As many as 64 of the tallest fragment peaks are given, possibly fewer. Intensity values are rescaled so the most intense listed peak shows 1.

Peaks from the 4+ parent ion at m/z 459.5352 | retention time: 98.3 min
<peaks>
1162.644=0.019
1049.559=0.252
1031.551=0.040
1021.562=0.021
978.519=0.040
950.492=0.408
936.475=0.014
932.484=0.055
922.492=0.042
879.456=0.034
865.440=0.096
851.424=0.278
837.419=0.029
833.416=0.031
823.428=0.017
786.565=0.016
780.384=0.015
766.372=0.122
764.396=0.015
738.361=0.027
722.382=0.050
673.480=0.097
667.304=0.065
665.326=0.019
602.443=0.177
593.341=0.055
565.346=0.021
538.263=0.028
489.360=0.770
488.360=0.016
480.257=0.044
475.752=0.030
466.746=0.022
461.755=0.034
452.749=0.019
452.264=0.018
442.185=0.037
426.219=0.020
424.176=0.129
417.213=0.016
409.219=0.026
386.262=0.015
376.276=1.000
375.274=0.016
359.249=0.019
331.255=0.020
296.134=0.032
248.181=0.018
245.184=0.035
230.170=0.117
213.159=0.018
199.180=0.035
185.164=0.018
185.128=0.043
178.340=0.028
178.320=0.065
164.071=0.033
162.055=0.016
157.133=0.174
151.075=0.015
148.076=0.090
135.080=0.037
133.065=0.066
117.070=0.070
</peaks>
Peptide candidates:
1) ALTGHLEEVVLALLK[TMT6plex] - 99%
Modifications: a TMT 6/10/11-plex tag on K15; Explained intensity: 75%; Species: Homo sapiens; Residues whose order the peaks leave open: A1-L2, T3-H5
Peak identities:
157.133 → a(2)
185.128 → b(2)
185.164 → internal-VL-CO
213.159 → internal-VL
230.170 → whole tag
245.184 → y(2)(2+)
296.134 → internal-TGH
359.249 → y(1)-NH3
376.276 → y(1)
409.219 → internal-LTGH
417.213 → b(8)-H2O(2+)
426.219 → b(8)(2+)
452.264 → a(5)
466.746 → b(9)-H2O(2+)
475.752 → b(9)(2+)
480.257 → b(5)
489.360 → y(2)
565.346 → a(6)
593.341 → b(6)
602.443 → y(3)
673.480 → y(4)
722.382 → b(7)
786.565 → y(5)
823.428 → a(8)
833.416 → b(8)-H2O
851.424 → b(8)
932.484 → b(9)-H2O
950.492 → b(9)
1021.562 → a(10)
1031.551 → b(10)-H2O
1049.559 → b(10)
1162.644 → b(11)

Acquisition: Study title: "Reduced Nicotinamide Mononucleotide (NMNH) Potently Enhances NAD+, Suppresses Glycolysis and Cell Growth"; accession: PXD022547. The sample comes from Homo sapiens. Sample conditions: material: cultured cells. The digesting enzyme was trypsin. Instrument: Orbitrap Fusion Lumos (fragmentation by HCD).